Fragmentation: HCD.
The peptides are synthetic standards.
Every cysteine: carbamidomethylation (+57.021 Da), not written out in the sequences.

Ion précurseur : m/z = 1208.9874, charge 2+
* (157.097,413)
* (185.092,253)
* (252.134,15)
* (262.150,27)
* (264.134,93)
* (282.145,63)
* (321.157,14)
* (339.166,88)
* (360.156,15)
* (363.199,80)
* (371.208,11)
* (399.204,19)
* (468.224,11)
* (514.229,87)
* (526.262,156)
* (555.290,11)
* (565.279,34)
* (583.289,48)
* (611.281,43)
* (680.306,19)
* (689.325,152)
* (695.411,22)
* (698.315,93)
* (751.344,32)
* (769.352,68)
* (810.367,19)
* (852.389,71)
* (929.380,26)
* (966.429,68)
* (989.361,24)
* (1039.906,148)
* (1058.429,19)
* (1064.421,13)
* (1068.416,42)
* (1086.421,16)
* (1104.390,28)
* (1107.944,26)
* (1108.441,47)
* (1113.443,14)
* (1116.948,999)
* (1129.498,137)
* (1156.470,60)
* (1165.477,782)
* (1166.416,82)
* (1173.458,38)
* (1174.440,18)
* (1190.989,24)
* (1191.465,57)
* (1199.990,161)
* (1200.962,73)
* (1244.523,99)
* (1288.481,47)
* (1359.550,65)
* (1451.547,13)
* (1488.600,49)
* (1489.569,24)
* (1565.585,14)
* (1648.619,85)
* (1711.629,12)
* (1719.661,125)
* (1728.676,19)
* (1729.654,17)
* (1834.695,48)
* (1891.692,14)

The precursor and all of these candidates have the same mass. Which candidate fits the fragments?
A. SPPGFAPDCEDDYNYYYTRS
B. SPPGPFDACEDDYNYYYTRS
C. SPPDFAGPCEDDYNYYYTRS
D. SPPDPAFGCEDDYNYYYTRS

Option B, SPPGPFDACEDDYNYYYTRS. Matched b and y ions by option: 28 for A, 31 for B, 26 for C and 26 for D.

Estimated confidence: 99%
Interpreted peaks:
mz,ion
157.097,a2
185.092,b2
252.134,int(PPG)
262.150,y2
264.134,b3-H2O
282.145,b3
321.157,b4-H2O
339.166,b4
360.156,int(PFD)
363.199,y3
399.204,int(PGPF)
514.229,int(PGPFD)
526.262,y4
555.290,a6
565.279,b6-H2O
583.289,b6
611.281,int(PPGPFD)
680.306,b7-H2O
689.325,y5
698.315,b7
751.344,b8-H2O
769.352,b8
852.389,y6
929.380,b9
966.429,y7
1039.906,y16++
1058.429,b10
1068.416,y17++
1107.944,y18-H2O++
1108.441,y18-NH3++
1116.948,y18++
1129.498,y8
1156.470,b19++
1165.477,y19++
1173.458,b11
1199.990,p-H2O++
1244.523,y9
1288.481,b12
1359.550,y10
1451.547,b13
1488.600,y11
1565.585,b14
1648.619,y12
1711.629,b15-NH3
1719.661,y13
1834.695,y14
1891.692,b16